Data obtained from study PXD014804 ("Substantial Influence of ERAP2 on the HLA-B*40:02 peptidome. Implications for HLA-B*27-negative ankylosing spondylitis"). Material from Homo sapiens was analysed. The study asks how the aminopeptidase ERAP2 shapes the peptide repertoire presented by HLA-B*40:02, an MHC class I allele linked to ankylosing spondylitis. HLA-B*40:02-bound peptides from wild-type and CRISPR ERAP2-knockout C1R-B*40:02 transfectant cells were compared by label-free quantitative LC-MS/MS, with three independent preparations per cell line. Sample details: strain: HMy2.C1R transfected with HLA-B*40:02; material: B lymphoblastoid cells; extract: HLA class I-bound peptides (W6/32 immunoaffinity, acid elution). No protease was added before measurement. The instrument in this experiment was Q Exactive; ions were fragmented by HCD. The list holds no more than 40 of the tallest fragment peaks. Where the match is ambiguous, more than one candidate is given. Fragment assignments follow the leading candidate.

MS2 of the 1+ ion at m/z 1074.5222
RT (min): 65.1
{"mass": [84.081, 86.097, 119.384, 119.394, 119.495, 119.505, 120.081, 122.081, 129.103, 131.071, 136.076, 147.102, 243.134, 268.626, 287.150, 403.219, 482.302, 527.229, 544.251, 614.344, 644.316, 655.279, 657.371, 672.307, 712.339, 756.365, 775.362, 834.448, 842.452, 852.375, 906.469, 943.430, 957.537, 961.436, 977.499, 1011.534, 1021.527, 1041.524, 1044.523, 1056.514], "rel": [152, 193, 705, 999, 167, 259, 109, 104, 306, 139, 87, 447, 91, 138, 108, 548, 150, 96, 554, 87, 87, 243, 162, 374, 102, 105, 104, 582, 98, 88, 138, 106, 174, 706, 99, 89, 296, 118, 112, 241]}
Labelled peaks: 403.219 [y4] | 834.448 [y7] | 544.251 [b4] | 672.307 [b5] | 943.430 [b8] | 527.229 [b4-NH3] | 655.279 [b5-NH3] | 644.316 [a5] | 1056.514 [precursor-H2O] | 86.097 [imm L/I] | 120.081 [imm F]
Top candidate: (-17.03)-QEFRQPSSL
Confidence: firm, 99%
Formula: C47H71N13O16
Calculated monoisotopic mass: 1073.5142 Da
Mass error: +0.7 ppm
Matched intensity: 33%
Backbone bonds with an ion: 4 of 8
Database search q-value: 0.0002
Source protein: Ubinuclein-1 (UBN1, Q9NPG3)
Order taken from the database: Q1-E2, F3-R4, P6-S8